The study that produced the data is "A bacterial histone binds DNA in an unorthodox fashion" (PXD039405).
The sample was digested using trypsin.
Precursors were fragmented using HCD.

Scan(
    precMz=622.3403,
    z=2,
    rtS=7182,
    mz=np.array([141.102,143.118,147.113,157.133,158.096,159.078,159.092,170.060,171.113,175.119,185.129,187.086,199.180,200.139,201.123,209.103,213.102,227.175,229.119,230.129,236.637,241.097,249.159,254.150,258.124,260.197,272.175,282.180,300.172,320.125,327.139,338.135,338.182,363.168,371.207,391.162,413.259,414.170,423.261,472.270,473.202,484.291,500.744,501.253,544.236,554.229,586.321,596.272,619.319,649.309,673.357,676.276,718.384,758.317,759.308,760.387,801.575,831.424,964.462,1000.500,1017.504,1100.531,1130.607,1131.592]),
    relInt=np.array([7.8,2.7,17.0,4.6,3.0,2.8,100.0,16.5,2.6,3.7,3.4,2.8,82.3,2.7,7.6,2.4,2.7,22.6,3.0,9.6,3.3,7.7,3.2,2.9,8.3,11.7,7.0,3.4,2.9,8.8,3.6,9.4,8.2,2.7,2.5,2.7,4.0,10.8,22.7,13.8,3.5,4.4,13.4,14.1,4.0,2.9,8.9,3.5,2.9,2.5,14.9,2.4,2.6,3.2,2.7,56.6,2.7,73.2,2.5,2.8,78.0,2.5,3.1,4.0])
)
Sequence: LLWASSYYLK
Estimated confidence: 99%
Modified residues: none
Theoretical neutral mass: 1242.6649 Da
Precursor error: +1.0 ppm
Bond coverage: 8 of 9
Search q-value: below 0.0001
Source protein: Dipeptidyl anminopeptidase (B9G79_06675, A0A1Z3N727)
Protein's organism: Bdellovibrio bacteriovorus
Identified fragments: 147.113 [y1] | 260.197 [y2] | 423.261 [y3] | 586.321 [y4] | 673.357 [y5] | 760.387 [y6] | 831.424 [y7] | 1017.504 [y8] | 227.175 [b2] | 413.259 [b3] | 484.291 [b4] | 500.744 [y8-NH3(2+)] | 199.180 [a2] | 159.078 [int AS] | 230.129 [int WA-CO] | 258.124 [int WA] | 272.175 [int LW-CO] | 300.172 [int LW] | 320.125 [int SSY-H2O] | 338.135 [int SSY] | 371.207 [int LWA] | 159.092 [immonium W]